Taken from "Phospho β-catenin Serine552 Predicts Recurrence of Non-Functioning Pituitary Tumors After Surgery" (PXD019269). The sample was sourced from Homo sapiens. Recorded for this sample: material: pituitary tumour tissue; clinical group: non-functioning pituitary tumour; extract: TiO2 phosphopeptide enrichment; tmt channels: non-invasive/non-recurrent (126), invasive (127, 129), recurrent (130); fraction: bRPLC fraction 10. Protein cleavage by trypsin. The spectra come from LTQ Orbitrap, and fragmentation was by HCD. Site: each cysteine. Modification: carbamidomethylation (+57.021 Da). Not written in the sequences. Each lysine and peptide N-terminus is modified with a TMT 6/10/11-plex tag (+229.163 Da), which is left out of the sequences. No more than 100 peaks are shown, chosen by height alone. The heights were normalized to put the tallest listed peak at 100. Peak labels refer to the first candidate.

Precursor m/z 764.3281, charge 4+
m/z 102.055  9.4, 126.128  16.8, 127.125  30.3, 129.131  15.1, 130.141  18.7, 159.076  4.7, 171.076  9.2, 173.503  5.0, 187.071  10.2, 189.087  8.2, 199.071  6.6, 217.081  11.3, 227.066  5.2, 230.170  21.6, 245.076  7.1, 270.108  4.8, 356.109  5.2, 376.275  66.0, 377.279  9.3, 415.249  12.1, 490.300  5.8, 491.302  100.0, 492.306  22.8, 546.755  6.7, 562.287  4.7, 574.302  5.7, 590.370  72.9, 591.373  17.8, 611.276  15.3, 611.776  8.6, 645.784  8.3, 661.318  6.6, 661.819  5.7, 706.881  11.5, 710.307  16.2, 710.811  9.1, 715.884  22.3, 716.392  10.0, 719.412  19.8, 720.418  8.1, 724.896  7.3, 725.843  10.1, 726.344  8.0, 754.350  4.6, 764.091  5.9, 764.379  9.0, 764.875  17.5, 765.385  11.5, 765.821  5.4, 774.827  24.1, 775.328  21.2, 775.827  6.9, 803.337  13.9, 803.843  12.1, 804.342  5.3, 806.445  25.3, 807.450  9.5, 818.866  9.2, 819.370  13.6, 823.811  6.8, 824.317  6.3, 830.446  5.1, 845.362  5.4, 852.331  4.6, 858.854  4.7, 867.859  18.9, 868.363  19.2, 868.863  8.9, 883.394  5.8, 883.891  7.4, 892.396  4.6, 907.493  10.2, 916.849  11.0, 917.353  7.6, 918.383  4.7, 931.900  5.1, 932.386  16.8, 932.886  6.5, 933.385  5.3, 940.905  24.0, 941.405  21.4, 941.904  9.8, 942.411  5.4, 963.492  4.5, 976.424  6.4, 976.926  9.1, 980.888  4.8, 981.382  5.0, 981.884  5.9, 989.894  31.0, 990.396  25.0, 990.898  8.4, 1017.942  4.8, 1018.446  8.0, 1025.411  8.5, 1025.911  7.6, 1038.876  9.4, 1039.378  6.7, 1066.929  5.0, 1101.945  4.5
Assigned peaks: 102.06 Imm-E | 126.13 reporter | 127.13 reporter | 129.13 reporter | 130.14 reporter | 159.08 int(EG-CO) | 171.08 int(TS-H2O) | 187.07 int(EG) | 189.09 int(TS) | 199.07 int(SE-H2O) | 217.08 int(SE) | 227.07 int(ED-H2O) | 230.17 whole tag | 245.08 int(ED) | 376.28 y1+ | 377.28 y1+ isotope | 415.25 b2+ | 491.30 y2+ | 492.31 y2+ isotope | 546.76 b7++ | 562.29 b8-H3PO4++ | 590.37 y3+ | 591.37 y3+ isotope | 611.28 b8++ | 611.78 b8++ isotope | 645.78 b9-H3PO4++ | 710.31 b10-H3PO4++ | 710.81 b10-H3PO4++ isotope | 719.41 y4+ | 720.42 y4+ isotope | 774.83 b11-H3PO4++ | 775.33 b11-H3PO4++ isotope | 775.83 b11-H3PO4++ 2nd isotope | 803.34 b12-H3PO4++ | 803.84 b12-H3PO4++ isotope | 804.34 b12-H3PO4++ 2nd isotope | 806.45 y5+ | 807.45 y5+ isotope | 823.81 b11++ | 824.32 b11++ isotope | 852.33 b12++ | 867.86 b13-H3PO4++ | 868.36 b13-H3PO4++ isotope | 868.86 b13-H3PO4++ 2nd isotope | 907.49 y6+ | 916.85 b13++ | 917.35 b13++ isotope | 932.39 b14-H3PO4++ | 932.89 b14-H3PO4++ isotope | 933.39 b14-H3PO4++ 2nd isotope | 989.89 b15-H3PO4++ | 990.40 b15-H3PO4++ isotope | 990.90 b15-H3PO4++ 2nd isotope | 1025.41 b16-H3PO4++ | 1025.91 b16-H3PO4++ isotope | 1038.88 b15++ | 1039.38 b15++ isotope
Likeliest peptide: GQPRS[Phospho]QEES[Phospho]EEGEEDATSEVDK, 0.99
Mods: phosphorylation on S5 and phosphorylation on S9
Molecular formula: C111[13C]8H192N30[15N]2O57P2
Intensity explained: 72%
Bond coverage: 13 of 21
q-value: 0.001
Protein: Secretogranin-1 (CHGB, P05060)
Stretches of unproven order: G1-Q2, P3-E7, S9-E11, E14-D15